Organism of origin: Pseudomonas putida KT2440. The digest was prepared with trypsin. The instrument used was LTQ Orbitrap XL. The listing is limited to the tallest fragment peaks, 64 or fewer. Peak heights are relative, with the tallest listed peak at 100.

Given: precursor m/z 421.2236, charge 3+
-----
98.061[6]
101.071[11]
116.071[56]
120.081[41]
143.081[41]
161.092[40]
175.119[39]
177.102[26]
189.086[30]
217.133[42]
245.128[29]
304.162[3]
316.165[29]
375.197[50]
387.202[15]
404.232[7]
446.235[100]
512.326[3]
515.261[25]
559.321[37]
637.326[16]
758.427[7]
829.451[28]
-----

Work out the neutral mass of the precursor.
Multiplying (m/z − 1.00728) by 3 gives a neutral mass of 1260.649 Da.

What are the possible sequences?
STPFAAQIAAER (99%)

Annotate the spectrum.
immonium Q 101.071 | immonium F 120.081 | internal AA 143.081 | a2 161.092 | y1 175.119 | b2 189.086 | internal PF-CO 217.133 | internal PF 245.128 | y2 304.162 | internal PFA 316.165 | y3 375.197 | internal PFAA 387.202 | y4 446.235 | internal PFAAQ 515.261 | y5 559.321 | y8 829.451

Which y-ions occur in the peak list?
y1, y2, y3, y4, y5 and y8.

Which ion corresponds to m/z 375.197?
That peak, m/z 375.197, is y3: the last 3 residues (AER), charge 1+.

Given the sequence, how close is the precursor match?
Using the theoretical m/z of 421.2227, one obtains an error of +2.2 ppm.